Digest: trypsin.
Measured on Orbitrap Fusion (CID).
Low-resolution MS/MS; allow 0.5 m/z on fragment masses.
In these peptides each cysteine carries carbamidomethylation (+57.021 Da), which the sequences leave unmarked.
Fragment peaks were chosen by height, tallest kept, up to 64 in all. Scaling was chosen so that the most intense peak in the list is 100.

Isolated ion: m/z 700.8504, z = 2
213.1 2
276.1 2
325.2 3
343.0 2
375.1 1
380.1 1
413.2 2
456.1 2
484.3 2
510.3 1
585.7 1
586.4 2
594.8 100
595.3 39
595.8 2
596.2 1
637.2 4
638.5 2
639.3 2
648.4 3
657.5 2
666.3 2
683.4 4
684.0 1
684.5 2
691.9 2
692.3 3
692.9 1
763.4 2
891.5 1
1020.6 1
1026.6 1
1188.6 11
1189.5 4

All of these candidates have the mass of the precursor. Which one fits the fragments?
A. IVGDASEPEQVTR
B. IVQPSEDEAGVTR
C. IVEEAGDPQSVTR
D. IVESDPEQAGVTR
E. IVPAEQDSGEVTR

E, i.e. IVPAEQDSGEVTR. Count of matched b and y ions: 7 for A, 6 for B, 6 for C, 6 for D and 13 for E.

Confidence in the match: near certain
Peaks accounted for:
648.4	y6+
325.2	y6++
763.4	y7+ +D
1188.6	y11+
594.8	y11++
691.9	p-H2O++
1189.5	y11+ isotope